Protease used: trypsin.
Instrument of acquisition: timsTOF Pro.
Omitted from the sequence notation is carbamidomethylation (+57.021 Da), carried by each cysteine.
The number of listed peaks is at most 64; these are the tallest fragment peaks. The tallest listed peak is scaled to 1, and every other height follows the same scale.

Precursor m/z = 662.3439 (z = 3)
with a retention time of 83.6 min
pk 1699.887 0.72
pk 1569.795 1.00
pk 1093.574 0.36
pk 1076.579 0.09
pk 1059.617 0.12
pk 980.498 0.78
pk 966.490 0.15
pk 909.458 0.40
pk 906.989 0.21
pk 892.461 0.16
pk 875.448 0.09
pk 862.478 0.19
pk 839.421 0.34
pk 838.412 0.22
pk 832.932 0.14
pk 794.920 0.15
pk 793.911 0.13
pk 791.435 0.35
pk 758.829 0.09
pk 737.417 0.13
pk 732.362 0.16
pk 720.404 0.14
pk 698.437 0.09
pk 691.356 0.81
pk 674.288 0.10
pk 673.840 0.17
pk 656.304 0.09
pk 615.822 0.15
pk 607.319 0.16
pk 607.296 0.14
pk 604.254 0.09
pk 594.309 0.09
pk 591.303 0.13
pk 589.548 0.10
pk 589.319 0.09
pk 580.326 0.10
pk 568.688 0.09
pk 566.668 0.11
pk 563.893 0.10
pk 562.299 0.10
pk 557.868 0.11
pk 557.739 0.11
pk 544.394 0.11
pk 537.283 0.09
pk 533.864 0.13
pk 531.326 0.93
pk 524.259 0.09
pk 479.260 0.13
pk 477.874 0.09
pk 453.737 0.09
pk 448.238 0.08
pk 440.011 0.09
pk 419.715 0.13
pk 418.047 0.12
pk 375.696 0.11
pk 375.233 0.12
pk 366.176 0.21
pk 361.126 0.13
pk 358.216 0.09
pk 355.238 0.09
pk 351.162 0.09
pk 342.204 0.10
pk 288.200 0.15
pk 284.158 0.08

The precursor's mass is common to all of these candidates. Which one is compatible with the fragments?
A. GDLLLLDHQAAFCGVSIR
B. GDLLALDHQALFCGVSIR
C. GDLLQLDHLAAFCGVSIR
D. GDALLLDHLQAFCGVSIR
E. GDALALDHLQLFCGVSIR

Selected: C, GDLLQLDHLAAFCGVSIR.

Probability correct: 0.99
Peak labels: 288.20: y2, 375.23: y3, 531.33: y5, 691.36: y6, 838.41: y7, 419.72: y7^2, 909.46: y8, 980.50: y9, 1093.57: y10, 615.82: y11^2, 793.91: y14^2, 1699.89: y15, 906.99: y16^2, 892.46: b8, 1076.58: b10, 607.32: y11-NH3^2, 1569.80: y14-NH3, 342.20: int. DLL, 366.18: int. LDH, 479.26: int. LDHL